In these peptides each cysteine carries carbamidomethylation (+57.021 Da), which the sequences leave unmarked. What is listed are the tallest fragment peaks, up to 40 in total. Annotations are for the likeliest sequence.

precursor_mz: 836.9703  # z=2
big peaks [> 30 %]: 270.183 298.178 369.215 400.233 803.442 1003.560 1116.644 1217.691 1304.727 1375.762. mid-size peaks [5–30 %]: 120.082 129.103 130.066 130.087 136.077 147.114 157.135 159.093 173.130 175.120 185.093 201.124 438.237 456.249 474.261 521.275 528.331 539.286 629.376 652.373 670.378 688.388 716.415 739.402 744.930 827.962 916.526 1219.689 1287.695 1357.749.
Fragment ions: int LS-CO 173.130, y1 175.120, b2 185.093, int LS 201.124, a3 270.183, b3 298.178, b4 369.215, y3 400.233, b5-H2O 438.237, b5 456.249, y4 528.331, b6-H2O 539.286, y5 629.376, b7-H2O 652.373, b7 670.378, y13 2+ 688.388, y6 716.415, b8-H2O 739.402, y14 2+ 744.930, y7 803.442, p-H2O 2+ 827.962, y8 916.526, y9 1003.560, y10 1116.644, y11 1217.691, y12-NH3 1287.695, y12 1304.727, y13-H2O 1357.749, y13 1375.762
Best candidate: (+42.01)-AAIASTLSLSSTKPQR
Estimated probability: 99%
Error: +6.3 ppm
Bond coverage: 13 of 15
Source protein: Thiamine thiazole synthase, chloroplastic (THI1, Q38814)
Location: 2-17
Organism: Arabidopsis thaliana

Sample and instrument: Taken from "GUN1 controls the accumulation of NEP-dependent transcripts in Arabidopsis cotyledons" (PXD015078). Organism: Arabidopsis thaliana. Sample conditions: strain: Col-0; genotype: wild type; material: seedlings (cotyledons); treatment: lincomycin; time: 6 days after sowing; extract: soluble protein fraction. The sample was digested using trypsin. Instrument for these spectra: Q Exactive.